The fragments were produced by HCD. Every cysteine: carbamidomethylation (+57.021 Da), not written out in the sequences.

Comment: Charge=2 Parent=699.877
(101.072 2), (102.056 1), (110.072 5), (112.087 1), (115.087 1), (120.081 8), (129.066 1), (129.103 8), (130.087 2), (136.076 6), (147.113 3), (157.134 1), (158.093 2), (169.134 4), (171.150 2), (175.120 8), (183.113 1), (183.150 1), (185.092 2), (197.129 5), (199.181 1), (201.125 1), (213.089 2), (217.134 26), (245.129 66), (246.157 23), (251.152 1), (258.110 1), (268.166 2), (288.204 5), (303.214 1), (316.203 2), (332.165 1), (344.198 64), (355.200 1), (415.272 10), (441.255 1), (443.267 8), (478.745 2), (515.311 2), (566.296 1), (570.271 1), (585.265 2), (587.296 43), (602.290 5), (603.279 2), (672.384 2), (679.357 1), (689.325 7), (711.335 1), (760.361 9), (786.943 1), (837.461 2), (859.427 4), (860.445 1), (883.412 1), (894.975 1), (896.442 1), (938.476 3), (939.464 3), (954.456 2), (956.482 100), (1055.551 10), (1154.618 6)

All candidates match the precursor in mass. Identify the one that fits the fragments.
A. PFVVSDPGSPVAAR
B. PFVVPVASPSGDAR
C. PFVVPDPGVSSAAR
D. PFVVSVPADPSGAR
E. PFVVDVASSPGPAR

Answer: B
The number of matched b and y ions is 9 for A, 13 for B, 10 for C, 10 for D and 9 for E.

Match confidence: 0.99
Ion assignments: [(112.087, "Imm-R-17"), (120.081, "Imm-F"), (158.093, "y1-17"), (169.134, "int. VP-28"), (175.120, "y1"), (185.092, "int. SP"), (197.129, "int. VP"), (217.134, "a2"), (245.129, "b2"), (246.157, "y2"), (268.166, "int. PVA"), (316.203, "a3"), (344.198, "b3"), (355.200, "int. PVAS"), (415.272, "a4"), (443.267, "b4"), (478.745, "y10(2+)"), (585.265, "y6-17"), (602.290, "y6"), (689.325, "y7"), (760.361, "y8"), (859.427, "y9"), (938.476, "y10-18"), (939.464, "y10-17"), (956.482, "y10"), (1055.551, "y11"), (1154.618, "y12")]